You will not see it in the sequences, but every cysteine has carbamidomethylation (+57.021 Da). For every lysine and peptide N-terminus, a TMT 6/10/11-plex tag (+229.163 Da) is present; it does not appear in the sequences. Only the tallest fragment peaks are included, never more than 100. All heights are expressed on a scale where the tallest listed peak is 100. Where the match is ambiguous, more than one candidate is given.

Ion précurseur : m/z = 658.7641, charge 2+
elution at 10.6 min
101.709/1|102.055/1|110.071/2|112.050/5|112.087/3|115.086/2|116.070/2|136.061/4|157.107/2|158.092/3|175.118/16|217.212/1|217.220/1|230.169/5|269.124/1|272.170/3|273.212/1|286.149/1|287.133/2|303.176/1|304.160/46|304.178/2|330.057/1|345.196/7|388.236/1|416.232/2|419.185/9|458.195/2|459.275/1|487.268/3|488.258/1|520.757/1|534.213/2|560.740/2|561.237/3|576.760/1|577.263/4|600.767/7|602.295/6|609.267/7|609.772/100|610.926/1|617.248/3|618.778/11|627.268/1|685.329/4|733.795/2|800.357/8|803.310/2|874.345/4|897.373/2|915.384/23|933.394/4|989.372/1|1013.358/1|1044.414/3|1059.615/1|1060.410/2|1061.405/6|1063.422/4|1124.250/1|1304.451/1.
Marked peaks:
- 175.118: y(1)
- 304.160: y(2)
- 419.185: y(3)
- 534.213: y(4)
- 345.196: b(1)
- 416.232: b(2)
- 487.268: b(3)
- 602.295: b(4)
- 1013.358: b(7)
- 157.107: y(1)-H2O
- 158.092: y(1)-NH3
- 286.149: y(2)-H2O
- 287.133: y(2)-NH3
- 617.248: y(5)-H3PO4
- 803.310: y(7)-H3PO4
- 874.345: y(8)-H3PO4
- 685.329: b(5)-H3PO4
- 800.357: b(6)-H3PO4
- 915.384: b(7)-H3PO4
- 388.236: a(2)
- 459.275: a(3)
- 609.772: precursor-H3PO4²⁺
- 102.055: E immonium
- 112.087: R-NH3 immonium
- 230.169: tag ion
Proposed sequence: DAADT[+79.9663]DDER
Certainty: 99%
Alternative assignments: none
Monoisotopic mass: 1315.5132 Da; Share of listed intensity explained: 73%; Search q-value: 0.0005; Taxon: Danio rerio; Neutral mass: 1315.514 Da; Order not shown by the fragments: none

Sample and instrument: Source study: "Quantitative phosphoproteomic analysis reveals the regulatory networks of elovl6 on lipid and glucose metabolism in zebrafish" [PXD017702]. The sample was sourced from Danio rerio. Conditions of this sample: material: liver; extract: IMAC phosphopeptide enrichment; tmt mix: wild type and elovl6 knockout livers. Digestion protease: trypsin. The instrument was Q Exactive Plus, and the fragmentation method was HCD.